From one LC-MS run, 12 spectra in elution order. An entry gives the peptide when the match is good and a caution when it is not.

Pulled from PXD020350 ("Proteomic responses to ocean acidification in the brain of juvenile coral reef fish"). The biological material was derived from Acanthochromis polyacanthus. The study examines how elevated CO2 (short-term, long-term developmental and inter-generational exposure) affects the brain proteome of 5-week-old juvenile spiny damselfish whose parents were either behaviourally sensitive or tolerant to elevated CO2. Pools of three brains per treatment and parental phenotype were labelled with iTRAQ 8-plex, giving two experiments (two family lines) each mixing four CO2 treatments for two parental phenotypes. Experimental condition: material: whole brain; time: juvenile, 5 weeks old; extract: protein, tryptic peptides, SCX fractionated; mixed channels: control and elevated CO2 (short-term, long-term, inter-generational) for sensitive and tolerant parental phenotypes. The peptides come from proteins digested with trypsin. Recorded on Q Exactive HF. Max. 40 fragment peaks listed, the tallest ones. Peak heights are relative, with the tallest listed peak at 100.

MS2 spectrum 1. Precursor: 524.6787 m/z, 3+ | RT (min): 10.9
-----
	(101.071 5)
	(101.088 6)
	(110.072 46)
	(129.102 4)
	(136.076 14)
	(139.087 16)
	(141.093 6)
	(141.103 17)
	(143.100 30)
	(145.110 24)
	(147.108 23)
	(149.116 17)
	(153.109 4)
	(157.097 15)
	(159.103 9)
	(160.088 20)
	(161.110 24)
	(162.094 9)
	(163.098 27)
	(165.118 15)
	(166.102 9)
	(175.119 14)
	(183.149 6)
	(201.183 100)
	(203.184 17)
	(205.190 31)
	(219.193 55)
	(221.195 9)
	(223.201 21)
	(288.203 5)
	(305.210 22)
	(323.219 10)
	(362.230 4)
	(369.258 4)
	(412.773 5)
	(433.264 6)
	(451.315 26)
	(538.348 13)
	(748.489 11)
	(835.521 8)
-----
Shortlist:
- (+304.21)-K(+304.21)SIHIPIR (confidence 0.45)
- anything else (confidence 0.55)
Measured neutral mass: 1571.014 Da
Peak assignments: immonium H = 110.072, y1 = 175.119, y2 = 288.203, tag ion = 305.210, b1++ = 369.258, b2++ = 412.773, y6 = 748.489, y7 = 835.521

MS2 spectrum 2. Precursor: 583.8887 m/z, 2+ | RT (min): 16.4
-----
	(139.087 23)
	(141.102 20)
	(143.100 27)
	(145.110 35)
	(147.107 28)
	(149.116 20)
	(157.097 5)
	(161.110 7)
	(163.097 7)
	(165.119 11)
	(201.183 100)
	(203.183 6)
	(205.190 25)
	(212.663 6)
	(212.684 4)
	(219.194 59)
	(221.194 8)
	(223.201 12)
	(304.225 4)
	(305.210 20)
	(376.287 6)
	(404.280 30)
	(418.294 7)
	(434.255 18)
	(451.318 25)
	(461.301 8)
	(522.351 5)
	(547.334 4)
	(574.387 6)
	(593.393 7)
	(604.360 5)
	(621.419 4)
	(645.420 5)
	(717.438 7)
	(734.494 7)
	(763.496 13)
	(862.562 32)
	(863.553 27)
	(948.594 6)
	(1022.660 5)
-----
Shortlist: none found
Measured neutral mass: 1165.763 Da

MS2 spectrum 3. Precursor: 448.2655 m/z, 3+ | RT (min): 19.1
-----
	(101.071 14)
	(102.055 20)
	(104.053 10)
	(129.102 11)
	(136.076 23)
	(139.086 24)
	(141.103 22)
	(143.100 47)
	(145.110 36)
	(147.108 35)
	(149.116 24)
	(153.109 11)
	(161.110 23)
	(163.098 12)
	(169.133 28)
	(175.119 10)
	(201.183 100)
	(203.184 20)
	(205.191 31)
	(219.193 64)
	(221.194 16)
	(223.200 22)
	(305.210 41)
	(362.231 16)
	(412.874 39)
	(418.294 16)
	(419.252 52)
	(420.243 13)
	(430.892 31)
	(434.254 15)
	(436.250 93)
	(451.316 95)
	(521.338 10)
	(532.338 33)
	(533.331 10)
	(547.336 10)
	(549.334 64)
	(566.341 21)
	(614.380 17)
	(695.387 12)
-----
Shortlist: no confident match
Measured neutral mass: 1341.775 Da

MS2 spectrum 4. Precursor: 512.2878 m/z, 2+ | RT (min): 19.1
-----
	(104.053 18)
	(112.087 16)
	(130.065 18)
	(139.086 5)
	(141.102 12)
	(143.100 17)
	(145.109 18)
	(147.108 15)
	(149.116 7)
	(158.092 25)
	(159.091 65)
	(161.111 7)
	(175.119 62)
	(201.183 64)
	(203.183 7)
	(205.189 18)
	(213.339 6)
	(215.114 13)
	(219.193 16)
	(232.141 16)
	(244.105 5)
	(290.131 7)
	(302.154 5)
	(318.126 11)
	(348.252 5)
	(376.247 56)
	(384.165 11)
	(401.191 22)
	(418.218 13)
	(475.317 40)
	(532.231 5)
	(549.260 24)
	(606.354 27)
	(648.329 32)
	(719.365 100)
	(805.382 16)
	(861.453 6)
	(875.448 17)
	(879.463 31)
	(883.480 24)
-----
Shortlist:
- (+304.21)-AVTTDGR (confidence 0.60)
- anything else (confidence 0.40)
Measured neutral mass: 1022.561 Da
Peak assignments: immonium R-NH3 = 112.087, y1-NH3 = 158.092, y1 = 175.119, y2-NH3 = 215.114, y2 = 232.141, int(TTD) = 318.126, a1 = 348.252, b1 = 376.247, b2 = 475.317, y5-NH3 = 532.231, y5 = 549.260, y6 = 648.329

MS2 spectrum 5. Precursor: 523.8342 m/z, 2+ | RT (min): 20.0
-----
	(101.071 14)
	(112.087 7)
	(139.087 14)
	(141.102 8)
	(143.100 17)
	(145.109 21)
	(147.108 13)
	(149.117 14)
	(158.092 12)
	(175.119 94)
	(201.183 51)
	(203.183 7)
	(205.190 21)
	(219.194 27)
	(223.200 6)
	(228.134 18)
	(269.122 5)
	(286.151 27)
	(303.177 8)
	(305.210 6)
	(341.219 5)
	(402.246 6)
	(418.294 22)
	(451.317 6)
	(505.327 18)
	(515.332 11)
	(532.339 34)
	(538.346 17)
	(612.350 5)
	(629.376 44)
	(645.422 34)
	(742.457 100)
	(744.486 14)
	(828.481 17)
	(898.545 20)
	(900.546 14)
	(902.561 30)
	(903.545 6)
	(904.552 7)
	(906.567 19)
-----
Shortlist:
- (+304.21)-IIGGVQR (confidence 0.35)
- anything else (confidence 0.65)
Measured neutral mass: 1045.654 Da
Peak assignments: immonium Q = 101.071, immonium R-NH3 = 112.087, y1-NH3 = 158.092, y1 = 175.119, int(IGG) = 228.134, y2-NH3 = 286.151, y2 = 303.177, tag ion = 305.210, y3 = 402.246, b1 = 418.294, y6-NH3 = 612.350, y6 = 629.376, b4 = 645.422, b5 = 744.486

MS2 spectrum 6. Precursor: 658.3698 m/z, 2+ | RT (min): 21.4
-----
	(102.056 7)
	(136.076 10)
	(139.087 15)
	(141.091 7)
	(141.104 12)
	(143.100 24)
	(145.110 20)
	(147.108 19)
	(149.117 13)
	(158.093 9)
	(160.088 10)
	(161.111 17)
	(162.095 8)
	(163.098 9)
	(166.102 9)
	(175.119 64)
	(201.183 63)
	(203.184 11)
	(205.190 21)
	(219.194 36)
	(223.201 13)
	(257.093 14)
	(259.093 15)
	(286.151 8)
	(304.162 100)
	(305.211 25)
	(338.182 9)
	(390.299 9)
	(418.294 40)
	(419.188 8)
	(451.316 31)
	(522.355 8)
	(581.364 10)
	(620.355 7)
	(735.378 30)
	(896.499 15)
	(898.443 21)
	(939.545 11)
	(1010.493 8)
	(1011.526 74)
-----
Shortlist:
- (+304.21)-LYPGSVYGR (confidence 0.50)
- anything else (confidence 0.50)
Measured neutral mass: 1314.725 Da
Peak assignments: immonium Y = 136.076, y1-NH3 = 158.093, y1 = 175.119, tag ion = 305.211, a1 = 390.299, b1 = 418.294, b2 = 581.364, y7 = 735.378, y8 = 898.443

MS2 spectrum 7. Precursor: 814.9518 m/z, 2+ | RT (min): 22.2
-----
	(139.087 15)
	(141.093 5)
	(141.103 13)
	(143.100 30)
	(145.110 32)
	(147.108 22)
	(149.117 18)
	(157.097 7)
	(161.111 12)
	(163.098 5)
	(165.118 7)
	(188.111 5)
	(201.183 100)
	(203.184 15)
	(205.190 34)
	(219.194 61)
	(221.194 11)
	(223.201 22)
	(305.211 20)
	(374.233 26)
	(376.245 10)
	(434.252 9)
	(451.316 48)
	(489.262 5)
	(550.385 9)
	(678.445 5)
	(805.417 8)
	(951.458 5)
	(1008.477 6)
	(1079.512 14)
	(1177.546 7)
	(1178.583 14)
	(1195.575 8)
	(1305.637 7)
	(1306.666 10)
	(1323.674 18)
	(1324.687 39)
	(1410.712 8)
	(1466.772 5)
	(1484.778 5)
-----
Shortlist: unidentified
Measured neutral mass: 1627.889 Da

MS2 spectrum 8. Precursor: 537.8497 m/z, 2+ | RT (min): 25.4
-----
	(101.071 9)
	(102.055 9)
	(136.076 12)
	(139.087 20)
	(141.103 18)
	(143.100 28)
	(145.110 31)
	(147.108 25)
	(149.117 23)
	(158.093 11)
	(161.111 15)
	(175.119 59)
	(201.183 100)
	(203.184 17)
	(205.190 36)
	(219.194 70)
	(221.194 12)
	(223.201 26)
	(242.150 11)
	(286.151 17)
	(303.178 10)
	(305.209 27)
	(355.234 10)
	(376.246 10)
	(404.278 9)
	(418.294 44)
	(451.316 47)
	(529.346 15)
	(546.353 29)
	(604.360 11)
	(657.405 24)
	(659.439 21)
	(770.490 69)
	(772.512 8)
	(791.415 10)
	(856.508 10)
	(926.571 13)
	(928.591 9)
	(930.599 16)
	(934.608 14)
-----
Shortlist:
- (+304.21)-AAVIIQR (confidence 0.65)
- anything else (confidence 0.35)
Measured neutral mass: 1073.685 Da
Peak assignments: immonium Q = 101.071, y1-NH3 = 158.093, y1 = 175.119, y2-NH3 = 286.151, y2 = 303.178, b1 = 376.246, y4 = 529.346, b3 = 546.353, b4 = 659.439, b5 = 772.512

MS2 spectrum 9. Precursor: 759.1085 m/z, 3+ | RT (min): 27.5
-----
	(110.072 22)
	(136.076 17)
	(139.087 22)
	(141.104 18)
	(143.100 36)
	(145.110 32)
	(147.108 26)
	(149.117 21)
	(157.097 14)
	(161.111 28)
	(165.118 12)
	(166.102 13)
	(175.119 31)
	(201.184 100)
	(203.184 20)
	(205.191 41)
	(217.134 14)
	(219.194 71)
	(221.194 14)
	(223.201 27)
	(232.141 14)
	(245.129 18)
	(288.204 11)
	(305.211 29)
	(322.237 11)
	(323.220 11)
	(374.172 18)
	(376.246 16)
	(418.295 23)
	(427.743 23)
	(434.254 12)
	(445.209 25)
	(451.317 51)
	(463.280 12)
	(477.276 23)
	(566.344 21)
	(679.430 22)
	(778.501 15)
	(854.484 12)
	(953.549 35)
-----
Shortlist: unassigned
Measured neutral mass: 2274.304 Da

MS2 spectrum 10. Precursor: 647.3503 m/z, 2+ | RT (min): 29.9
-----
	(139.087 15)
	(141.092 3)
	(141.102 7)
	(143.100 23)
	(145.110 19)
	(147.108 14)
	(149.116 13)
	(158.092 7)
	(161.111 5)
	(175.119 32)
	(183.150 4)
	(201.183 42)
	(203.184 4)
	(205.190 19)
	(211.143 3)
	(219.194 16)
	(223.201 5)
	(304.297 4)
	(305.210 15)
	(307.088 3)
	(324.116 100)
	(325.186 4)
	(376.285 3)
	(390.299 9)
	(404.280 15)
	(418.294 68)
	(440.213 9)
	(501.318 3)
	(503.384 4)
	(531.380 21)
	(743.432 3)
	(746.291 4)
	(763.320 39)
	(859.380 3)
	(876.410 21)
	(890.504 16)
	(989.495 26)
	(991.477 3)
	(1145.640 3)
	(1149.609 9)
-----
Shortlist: not identified
Measured neutral mass: 1292.686 Da

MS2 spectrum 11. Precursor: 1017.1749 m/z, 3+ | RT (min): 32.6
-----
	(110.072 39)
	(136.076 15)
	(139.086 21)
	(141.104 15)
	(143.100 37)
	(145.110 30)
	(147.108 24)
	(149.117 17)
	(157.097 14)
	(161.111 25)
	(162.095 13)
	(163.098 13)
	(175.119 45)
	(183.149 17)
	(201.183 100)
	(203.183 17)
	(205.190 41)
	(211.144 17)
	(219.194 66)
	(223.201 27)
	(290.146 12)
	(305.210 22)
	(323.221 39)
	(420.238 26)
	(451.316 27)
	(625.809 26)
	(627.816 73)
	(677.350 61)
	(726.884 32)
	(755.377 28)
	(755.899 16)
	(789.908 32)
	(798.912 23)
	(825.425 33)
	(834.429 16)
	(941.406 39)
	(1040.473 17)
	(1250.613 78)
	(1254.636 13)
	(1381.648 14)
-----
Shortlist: no reliable match
Measured neutral mass: 3048.503 Da

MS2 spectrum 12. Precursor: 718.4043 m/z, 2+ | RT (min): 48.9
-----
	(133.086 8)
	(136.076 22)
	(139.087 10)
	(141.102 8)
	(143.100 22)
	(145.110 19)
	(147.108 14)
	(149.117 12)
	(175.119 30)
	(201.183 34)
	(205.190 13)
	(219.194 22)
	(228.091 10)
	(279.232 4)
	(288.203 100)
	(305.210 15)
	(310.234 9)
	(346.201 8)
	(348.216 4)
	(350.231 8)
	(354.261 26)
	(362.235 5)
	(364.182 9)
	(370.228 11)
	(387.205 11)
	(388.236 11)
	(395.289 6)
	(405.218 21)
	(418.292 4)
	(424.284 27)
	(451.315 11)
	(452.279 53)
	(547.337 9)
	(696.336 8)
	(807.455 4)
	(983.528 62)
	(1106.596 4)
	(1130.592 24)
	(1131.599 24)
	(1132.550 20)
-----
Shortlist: unknown
Measured neutral mass: 1434.794 Da